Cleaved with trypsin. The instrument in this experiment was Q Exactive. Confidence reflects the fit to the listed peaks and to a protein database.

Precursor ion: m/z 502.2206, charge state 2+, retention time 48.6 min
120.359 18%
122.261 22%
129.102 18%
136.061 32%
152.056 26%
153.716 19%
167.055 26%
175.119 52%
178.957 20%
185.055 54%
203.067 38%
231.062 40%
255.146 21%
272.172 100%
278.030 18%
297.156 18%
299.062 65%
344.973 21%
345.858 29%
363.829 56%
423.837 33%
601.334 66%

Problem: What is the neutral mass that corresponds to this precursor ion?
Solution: 1002.427 Da; that is (m/z − 1.00728) times 2.

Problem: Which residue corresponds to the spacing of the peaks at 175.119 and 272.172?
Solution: Observed 97.053, residue mass 97.053, matched to proline (P).

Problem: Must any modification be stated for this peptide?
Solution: No, nothing to report.

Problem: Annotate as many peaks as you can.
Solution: {"175.119": "y1", "203.067": "a2", "231.062": "b2", "255.146": "y2-NH3", "272.172": "y2", "601.334": "y5"}

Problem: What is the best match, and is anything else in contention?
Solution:
#1 DDGDSIEPR - 99%

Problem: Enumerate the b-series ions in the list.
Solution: b2.

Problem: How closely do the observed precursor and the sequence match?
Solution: The m/z should be 502.2200 in theory, so the error is +1.2 ppm.

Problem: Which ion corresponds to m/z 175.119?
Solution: The m/z 175.119 peak is y1, meaning the last residue (R), charge 1+.